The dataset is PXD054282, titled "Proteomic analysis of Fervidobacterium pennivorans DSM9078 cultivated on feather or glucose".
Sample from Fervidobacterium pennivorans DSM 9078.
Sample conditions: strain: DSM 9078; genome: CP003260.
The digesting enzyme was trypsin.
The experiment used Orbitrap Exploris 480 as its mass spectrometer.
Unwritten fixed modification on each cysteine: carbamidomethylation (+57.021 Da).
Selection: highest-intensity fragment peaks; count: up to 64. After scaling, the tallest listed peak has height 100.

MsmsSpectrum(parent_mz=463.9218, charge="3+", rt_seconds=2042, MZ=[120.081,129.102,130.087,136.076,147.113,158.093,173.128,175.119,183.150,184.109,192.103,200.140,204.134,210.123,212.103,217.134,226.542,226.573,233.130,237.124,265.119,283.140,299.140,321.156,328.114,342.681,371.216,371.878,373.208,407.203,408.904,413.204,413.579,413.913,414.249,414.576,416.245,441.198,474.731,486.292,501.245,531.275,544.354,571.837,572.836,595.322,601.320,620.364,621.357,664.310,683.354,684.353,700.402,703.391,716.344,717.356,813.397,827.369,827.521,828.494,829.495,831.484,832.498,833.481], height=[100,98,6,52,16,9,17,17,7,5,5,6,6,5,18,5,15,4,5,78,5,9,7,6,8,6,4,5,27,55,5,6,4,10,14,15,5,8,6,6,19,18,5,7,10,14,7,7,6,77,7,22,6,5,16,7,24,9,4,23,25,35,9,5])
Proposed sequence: SLKLEMEEVRR
Match confidence: 90%
Alternative assignments: none close
Modified residues: none
Calculated monoisotopic mass: 1388.7446 Da
Precursor error: -0.7 ppm
Explained intensity: 8%
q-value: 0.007
Order taken from the database: S1-L2, E5-R10
Peaks accounted for: 158.093 y1-NH3, 173.128 a2, 175.119 y1, 474.731 y7^2+, 531.275 y8^2+, 595.322 y9^2+